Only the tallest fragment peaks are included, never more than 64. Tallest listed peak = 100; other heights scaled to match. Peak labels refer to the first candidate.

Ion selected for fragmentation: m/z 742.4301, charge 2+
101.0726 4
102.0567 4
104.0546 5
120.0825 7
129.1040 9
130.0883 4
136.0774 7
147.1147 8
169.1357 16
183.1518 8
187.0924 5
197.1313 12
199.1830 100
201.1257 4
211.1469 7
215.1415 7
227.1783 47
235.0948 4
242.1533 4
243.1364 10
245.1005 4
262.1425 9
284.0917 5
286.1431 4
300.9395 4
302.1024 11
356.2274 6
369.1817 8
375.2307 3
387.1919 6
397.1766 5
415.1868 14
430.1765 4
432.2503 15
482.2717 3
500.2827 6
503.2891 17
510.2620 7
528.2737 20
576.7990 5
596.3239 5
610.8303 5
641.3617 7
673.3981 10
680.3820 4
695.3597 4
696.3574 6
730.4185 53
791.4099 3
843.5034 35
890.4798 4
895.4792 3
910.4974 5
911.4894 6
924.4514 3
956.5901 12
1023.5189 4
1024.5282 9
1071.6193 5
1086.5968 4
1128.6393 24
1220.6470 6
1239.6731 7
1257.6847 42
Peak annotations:
y(1) 147.1147
y(2) 262.1425
y(3) 375.2307
y(4) 432.2503
y(5) 503.2891
y(7) 673.3981
y(8) 730.4185
y(9) 843.5034
y(10) 956.5901
y(11) 1071.6193
y(12) 1128.6393
y(13) 1257.6847
b(2) 227.1783
b(5) 528.2737
b(6) 641.3617
y(1)-H2O 129.1040
y(1)-NH3 130.0883
y(13)-H2O 1239.6731
b(5)-H2O 510.2620
a(2) 199.1830
internal-IE-CO 215.1415
internal-GIA 242.1533
internal-IE 243.1364
internal-EGD-H2O 284.0917
internal-GDI 286.1431
internal-EGD 302.1024
internal-IEGD 415.1868
immonium E 102.0567
Match: IIEGDILGGIAGLDK
Reliability: 0.99
PTMs: none | Elemental formula: C66H114N16O22 | Theoretical neutral mass: 1482.8294 Da | Precursor error: +11.0 ppm | Intensity explained: 71% | Protein match: DRTGG domain-containing protein (RAK27_06340, A0AAW9JXN8) | Protein's organism: Carnobacterium maltaromaticum | Measured neutral mass: 1482.846 Da | Order taken from the database: G9-I10

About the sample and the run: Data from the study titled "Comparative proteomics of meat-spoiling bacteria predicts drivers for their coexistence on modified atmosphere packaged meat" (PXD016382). Peptides were produced with trypsin as the protease. Acquisition: HCD on Q Exactive HF-X.